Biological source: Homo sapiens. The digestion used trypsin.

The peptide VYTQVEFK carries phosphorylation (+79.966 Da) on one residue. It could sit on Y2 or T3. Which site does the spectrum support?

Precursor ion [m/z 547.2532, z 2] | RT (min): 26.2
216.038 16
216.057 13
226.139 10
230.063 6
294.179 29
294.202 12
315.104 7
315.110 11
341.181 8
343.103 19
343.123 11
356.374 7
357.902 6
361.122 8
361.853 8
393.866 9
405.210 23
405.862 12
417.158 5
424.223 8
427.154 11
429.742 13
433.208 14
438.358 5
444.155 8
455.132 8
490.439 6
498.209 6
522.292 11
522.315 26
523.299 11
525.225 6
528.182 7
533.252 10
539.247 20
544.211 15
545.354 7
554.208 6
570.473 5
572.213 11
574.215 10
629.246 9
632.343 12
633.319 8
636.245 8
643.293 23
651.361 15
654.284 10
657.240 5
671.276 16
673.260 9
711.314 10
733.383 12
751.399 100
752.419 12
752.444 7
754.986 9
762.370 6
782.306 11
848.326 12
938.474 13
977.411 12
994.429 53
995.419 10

The modification is located at Y2, i.e. VY[+79.9663]TQVEFK. The modification must be on Y2, not on T3, to fit b2 at 343.103 and y6 at 751.399.

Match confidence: 99%
Fragment assignments: y6 751.399; y7 994.429; y2 294.179; y3-H2O 405.210; b2 343.103; b5 671.276; y7-NH3 977.411; y6-H2O 733.383; y5-H2O 632.343; b4 572.213; a2 315.110; y4 522.292; b6-H2O 782.306; b3 444.155; y5-NH3 633.319; b4-H2O 554.208